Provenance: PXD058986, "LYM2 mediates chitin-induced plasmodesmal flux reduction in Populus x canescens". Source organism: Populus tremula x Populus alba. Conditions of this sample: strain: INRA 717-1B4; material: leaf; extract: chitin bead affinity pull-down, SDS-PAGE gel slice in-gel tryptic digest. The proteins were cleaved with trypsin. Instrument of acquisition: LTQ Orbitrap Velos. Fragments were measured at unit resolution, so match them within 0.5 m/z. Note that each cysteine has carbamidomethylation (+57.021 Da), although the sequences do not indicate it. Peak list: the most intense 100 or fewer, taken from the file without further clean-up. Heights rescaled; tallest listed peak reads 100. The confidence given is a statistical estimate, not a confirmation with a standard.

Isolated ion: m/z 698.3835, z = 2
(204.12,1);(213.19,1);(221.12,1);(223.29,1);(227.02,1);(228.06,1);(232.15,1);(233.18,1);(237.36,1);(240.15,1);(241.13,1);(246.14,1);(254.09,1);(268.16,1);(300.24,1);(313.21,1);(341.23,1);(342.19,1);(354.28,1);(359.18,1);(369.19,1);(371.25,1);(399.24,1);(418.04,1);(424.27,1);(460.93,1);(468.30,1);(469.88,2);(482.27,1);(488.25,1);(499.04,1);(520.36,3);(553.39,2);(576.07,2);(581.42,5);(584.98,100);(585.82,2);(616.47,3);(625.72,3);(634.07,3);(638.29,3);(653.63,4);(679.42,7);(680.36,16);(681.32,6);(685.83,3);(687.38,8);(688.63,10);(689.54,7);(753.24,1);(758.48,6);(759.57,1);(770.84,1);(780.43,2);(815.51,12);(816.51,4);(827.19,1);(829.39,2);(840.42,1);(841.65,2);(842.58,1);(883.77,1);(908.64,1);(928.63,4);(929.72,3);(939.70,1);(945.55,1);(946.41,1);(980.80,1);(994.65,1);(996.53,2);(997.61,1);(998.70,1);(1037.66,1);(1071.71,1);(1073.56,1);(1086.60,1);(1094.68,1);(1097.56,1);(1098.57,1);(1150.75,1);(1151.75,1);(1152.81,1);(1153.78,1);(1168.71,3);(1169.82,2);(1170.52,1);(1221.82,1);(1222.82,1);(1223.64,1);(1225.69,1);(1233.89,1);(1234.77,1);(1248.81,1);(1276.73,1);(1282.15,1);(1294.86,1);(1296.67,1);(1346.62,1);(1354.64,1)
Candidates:
1) AGVPE[+14.0157]LGAAQELAR (highly likely, 90%)
Formula: C60H102N18O20
Theoretical neutral mass: 1394.7518 Da
Error: +0.5 ppm
Bond coverage: 6 of 13
Precursor neutral mass: 1394.752 Da
Explained peaks:
584.98  y11^2
815.51  y8
687.38  y6
758.48  y7
581.42  b6
816.51  y8 13C
928.63  y9
638.29  b7
616.47  y5
1168.71  y11
929.72  y9 13C
1169.82  y11 13C
759.57  y7 13C